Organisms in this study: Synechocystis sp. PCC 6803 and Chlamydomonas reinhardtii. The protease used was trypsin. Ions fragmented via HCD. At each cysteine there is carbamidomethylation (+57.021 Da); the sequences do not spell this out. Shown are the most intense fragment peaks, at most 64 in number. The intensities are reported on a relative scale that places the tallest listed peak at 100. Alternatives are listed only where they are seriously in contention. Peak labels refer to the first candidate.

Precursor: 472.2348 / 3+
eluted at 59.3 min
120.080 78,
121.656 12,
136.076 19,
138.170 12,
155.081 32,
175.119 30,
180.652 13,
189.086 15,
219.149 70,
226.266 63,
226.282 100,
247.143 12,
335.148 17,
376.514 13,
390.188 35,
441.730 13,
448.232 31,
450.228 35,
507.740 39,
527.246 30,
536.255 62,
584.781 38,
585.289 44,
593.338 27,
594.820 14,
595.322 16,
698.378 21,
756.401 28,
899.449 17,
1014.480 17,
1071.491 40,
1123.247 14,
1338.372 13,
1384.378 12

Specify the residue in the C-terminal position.
Arginine, written R.

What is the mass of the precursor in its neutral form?
It is 1413.683 Da, since (m/z − 1.00728) × 3 gives that value.

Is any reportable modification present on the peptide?
Yes (deamidation on N5).

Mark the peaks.
- 175.119: y1 +R
- 335.148: y2 +C
- 448.232: y3 +L
- 585.289: y4 +H
- 698.378: y5 +L
- 899.449: y8 +GGS
- 450.228: y8 2+
- 1014.480: y9 +N[Deamidated]
- 507.740: y9 2+
- 1071.491: y10 +G
- 536.255: y10 2+
- 584.781: y11 2+ +P
- 390.188: y11 3+
- 247.143: b2 +FV
- 527.246: y10-H2O 2+
- 219.149: a2
- 155.081: int PG
- 120.080: immonium F

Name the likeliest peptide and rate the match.
FVPGN[Deamidated]GGSLHLCR (prob. 0.99)